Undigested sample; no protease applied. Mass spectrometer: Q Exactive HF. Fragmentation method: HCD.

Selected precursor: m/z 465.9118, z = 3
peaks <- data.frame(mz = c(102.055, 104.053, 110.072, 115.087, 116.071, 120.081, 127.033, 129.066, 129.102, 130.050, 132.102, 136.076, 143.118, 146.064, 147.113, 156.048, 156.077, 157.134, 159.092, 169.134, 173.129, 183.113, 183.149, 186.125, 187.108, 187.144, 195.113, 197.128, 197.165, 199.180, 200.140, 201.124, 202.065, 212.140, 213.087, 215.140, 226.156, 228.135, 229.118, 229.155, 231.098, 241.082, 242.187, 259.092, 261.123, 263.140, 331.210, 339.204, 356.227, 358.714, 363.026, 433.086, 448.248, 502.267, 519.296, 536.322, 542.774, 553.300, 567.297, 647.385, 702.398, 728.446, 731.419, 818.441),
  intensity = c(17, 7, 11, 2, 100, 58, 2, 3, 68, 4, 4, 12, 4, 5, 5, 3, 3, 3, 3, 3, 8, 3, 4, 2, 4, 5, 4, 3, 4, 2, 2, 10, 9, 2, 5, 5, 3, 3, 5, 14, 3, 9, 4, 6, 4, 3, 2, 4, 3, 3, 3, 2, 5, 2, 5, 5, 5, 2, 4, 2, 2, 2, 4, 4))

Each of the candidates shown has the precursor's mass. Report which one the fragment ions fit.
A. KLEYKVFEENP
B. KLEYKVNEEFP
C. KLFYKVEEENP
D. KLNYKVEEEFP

Choice D, KLNYKVEEEFP.

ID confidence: secure, 99%
Peak annotations: y1 116.07; y2 263.14; b2 242.19; b3 356.23; b4 519.30; b5 647.39; b9 2+ 567.30; b3-NH3 339.20; b4-NH3 502.27; b6-H2O 728.45; imm E 102.06; imm F 120.08; imm Y 136.08